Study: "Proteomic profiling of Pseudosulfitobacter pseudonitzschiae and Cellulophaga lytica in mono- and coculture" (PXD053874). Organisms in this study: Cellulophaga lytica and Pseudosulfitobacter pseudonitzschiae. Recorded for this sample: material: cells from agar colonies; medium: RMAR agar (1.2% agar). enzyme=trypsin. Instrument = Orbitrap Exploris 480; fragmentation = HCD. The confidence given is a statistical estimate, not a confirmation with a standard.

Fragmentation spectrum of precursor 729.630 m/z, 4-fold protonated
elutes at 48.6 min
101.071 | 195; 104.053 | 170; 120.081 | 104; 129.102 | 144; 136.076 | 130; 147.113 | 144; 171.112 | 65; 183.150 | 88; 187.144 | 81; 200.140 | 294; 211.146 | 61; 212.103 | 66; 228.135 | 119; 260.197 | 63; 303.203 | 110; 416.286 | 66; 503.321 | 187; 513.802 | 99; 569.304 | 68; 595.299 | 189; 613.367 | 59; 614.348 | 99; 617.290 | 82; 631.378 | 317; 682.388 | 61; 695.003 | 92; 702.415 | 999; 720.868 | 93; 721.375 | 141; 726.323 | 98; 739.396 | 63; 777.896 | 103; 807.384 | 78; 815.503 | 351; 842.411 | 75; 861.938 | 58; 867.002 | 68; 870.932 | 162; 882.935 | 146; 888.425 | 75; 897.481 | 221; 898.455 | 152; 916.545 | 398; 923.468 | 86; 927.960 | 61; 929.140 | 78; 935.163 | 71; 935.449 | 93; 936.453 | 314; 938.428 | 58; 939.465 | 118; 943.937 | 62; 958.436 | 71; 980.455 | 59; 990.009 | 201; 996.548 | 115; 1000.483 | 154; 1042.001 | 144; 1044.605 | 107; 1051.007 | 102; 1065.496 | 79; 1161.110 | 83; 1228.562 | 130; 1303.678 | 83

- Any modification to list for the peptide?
  No.

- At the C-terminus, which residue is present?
  K, that is, lysine.

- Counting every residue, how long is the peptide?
  It has 27 residues.

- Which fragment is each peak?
  702.415  y7
916.545  y9
815.503  y8
631.378  y6
936.453  b17^2
101.071  Q immonium
595.299  b5
503.321  y5
104.053  M immonium
870.932  b16^2
1000.483  b18^2
147.113  y1
1042.001  b19-H2O^2
129.102  y1-H2O
1228.562  b11
136.076  Y immonium
303.203  y3
1044.605  y10
777.896  b14^2
1051.007  b19^2
614.348  y6-NH3
513.802  y10-H2O^2
1161.110  y22^2
1065.496  b10
842.411  b15^2
416.286  y4
171.112  b2
613.367  y6-H2O
861.938  b16-H2O^2

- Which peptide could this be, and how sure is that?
  LGTWHPQGGMYKVVEGMQTLAQSLGVK, 0.99